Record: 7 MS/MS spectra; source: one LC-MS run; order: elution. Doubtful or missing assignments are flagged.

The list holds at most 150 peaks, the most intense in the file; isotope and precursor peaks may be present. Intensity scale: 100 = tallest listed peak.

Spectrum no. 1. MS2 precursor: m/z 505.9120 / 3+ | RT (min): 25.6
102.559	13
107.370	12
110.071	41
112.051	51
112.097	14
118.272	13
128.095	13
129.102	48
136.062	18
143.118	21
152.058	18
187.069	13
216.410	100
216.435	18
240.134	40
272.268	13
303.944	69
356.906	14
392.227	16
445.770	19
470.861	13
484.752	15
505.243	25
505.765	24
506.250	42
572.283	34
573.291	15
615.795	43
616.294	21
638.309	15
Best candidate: EGVSC[Carbamidomethyl]EASNIHGKK
Reliability: 85%
Explained peaks:
110.07	Imm-H
129.10	y(1)-H2O
187.07	b(2)
392.23	y(7)++
572.28	y(10)++
615.80	y(11)++
616.29	y(11)++ isotope

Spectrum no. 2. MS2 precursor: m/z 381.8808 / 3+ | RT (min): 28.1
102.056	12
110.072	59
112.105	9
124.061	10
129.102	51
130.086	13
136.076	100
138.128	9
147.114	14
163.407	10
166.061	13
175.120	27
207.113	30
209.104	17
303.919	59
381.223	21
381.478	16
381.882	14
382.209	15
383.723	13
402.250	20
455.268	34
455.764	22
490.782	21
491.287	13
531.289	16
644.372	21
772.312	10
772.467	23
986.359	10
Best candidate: YAHKLEVQR
Reliability: 99%
Explained peaks:
102.06	Imm-E
110.07	Imm-H
136.08	Imm-Y
175.12	y(1)
207.11	a(2)
209.10	internal-AH
381.88	precursor+++
402.25	y(3)
455.27	y(7)++
490.78	y(8)++
491.29	y(8)++ isotope
531.29	y(4)
644.37	y(5)
772.47	y(6)

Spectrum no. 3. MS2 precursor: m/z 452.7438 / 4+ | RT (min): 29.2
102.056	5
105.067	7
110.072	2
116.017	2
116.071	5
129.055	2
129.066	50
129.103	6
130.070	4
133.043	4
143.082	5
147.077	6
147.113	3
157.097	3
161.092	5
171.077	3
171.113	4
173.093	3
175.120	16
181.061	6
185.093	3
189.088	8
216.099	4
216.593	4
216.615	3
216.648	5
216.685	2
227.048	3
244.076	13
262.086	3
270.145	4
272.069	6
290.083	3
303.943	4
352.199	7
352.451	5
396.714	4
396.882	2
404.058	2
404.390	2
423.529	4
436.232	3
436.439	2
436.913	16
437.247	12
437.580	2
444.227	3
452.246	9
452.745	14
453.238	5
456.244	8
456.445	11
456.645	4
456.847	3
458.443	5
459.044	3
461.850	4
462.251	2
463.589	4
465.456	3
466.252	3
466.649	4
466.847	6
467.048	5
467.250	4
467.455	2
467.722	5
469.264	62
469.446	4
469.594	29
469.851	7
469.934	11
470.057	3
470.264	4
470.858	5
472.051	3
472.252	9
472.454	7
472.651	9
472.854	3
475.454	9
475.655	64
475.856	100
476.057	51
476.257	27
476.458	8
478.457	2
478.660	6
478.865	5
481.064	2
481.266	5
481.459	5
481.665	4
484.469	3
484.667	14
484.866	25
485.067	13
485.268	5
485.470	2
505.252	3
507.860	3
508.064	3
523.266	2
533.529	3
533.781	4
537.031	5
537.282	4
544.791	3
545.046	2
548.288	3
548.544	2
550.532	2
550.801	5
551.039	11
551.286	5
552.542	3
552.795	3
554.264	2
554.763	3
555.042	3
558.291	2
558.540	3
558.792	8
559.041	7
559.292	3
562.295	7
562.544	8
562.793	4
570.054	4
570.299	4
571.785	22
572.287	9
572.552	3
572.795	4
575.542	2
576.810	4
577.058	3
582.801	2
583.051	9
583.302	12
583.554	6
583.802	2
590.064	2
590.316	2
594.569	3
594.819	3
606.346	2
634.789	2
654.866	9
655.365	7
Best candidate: no reliable match

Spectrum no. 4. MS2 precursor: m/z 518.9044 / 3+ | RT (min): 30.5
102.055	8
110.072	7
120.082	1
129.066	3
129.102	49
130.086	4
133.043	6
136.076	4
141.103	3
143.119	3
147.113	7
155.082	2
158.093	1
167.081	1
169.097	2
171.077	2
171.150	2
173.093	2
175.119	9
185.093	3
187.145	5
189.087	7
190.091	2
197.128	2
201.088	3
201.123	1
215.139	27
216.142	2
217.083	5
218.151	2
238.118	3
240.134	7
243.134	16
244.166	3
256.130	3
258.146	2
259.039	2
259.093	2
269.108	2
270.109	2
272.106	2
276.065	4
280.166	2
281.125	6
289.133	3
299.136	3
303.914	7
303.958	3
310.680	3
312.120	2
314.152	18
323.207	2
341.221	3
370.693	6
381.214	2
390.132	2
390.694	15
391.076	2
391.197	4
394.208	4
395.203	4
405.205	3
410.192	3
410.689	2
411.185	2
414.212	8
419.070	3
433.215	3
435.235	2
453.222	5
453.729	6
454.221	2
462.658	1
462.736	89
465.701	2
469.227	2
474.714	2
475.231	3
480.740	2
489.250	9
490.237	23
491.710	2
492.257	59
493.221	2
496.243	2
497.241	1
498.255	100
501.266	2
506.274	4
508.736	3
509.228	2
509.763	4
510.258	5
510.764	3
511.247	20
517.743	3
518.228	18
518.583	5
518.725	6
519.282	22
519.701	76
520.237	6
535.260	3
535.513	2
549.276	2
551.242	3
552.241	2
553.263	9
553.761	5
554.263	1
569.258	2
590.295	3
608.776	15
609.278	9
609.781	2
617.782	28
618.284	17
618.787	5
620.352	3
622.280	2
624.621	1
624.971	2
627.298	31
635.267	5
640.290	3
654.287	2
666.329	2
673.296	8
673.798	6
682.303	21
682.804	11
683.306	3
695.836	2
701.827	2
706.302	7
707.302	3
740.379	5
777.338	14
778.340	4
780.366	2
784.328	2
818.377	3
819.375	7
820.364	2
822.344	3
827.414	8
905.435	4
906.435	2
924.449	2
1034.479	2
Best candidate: unidentified

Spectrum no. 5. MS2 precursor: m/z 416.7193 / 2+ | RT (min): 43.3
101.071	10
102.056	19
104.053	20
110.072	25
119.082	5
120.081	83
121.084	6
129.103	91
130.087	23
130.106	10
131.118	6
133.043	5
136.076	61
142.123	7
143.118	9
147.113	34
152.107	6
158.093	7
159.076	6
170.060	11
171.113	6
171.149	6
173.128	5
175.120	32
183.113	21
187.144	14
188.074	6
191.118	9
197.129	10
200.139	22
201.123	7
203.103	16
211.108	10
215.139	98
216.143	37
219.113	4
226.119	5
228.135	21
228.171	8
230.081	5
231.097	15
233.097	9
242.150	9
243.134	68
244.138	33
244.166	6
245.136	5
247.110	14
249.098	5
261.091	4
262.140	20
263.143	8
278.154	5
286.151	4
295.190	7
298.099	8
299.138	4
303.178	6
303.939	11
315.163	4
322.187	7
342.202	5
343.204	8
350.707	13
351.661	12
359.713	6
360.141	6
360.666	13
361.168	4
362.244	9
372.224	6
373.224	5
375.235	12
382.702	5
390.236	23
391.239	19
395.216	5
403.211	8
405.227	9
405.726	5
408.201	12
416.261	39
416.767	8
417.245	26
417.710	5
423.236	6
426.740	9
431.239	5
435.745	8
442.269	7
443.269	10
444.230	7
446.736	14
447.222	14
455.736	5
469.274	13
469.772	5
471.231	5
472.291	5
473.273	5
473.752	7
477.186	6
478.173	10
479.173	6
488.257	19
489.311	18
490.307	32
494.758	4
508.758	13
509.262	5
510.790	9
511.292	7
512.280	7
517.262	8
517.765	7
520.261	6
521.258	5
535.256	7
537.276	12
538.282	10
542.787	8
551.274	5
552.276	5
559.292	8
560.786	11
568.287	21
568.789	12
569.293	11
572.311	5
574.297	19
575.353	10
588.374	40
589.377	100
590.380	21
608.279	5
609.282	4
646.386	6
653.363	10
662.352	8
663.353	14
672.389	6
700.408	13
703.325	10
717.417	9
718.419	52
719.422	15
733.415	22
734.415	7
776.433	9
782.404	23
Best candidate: not identified

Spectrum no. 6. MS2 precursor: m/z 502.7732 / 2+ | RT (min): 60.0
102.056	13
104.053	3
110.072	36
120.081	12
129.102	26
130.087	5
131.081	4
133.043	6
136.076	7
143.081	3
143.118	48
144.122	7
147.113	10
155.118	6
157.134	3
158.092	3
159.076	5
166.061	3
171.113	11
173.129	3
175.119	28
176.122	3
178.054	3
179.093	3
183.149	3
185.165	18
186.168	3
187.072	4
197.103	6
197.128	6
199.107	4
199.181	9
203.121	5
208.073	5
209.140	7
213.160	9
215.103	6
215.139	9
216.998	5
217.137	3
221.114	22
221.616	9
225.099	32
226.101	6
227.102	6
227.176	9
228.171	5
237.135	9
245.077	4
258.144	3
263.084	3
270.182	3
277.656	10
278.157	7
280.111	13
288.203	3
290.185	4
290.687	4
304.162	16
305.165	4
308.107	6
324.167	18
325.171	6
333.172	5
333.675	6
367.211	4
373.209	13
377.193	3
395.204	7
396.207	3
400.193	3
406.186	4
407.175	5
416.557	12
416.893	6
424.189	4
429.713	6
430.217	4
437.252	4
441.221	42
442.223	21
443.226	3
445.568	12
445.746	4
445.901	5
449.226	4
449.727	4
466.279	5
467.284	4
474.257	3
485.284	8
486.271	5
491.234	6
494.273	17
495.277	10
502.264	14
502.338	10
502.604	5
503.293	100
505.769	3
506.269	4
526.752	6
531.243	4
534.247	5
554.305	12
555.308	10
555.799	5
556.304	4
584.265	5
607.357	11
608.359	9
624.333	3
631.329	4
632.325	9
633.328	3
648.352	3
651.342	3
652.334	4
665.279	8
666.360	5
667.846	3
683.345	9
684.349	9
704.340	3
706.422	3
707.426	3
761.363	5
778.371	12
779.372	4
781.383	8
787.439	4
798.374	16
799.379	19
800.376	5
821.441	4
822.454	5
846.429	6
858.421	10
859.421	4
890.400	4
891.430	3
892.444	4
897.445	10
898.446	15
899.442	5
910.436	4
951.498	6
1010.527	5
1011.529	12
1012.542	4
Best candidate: ILIMQAC[Carbamidomethyl]R
Reliability: 70%
Explained peaks:
104.05	Imm-M
133.04	Imm-C(cam)
158.09	y(1)-NH3
175.12	y(1)
176.12	y(1) isotope
199.18	a(2)
227.18	b(2)
406.19	y(3)
534.25	y(4)
778.37	y(6)
779.37	y(6) isotope
Probably mixed in: C[Carbamidomethyl]FVKLPEGTTPEK (3+, m/z 502.60): y(1) 147.11, b(2) 308.11, y(3) 373.21, b(3) 407.18, y(4) 474.26, y(6) 632.33, b(5) 648.35, y(7) 761.36, y(8) 858.42

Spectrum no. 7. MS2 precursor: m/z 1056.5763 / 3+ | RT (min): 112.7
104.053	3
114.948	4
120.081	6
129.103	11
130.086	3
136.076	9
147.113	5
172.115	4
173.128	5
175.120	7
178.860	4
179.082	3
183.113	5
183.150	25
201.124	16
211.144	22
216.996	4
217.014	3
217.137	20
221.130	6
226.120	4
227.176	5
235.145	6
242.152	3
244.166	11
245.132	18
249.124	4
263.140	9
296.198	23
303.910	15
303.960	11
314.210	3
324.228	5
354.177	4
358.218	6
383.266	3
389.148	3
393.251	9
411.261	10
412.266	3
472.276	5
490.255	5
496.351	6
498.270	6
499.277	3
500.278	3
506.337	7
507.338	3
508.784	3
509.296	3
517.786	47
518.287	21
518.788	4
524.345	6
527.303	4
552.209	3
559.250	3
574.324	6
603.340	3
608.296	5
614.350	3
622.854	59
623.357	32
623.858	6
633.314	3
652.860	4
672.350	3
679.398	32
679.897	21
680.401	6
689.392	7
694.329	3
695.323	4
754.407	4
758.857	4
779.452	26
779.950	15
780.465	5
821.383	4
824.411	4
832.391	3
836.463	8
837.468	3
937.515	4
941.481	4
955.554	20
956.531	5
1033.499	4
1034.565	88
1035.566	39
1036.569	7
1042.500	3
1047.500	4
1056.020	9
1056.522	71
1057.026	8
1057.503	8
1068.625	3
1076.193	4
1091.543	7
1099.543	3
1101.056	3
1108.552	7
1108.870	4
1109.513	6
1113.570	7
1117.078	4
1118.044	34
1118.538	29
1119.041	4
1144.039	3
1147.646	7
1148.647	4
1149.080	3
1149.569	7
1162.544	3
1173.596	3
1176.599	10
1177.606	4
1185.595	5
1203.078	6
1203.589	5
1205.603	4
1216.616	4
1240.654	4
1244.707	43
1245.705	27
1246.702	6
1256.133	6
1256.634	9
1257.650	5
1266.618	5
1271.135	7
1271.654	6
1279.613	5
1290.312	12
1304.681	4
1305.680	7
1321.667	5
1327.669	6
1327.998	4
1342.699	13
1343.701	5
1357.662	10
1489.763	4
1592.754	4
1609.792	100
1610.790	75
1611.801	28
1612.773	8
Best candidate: no confident match

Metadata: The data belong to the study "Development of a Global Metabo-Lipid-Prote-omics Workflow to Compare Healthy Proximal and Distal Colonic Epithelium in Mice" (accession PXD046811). The sample was taken from Mus musculus. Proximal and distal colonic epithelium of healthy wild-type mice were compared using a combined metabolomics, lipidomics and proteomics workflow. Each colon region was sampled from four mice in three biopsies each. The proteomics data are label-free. Recorded for this sample: genotype: wild type; health: healthy. Proteins were proteolysed with trypsin. The spectra come from Q Exactive HF-X, and fragmentation was by HCD.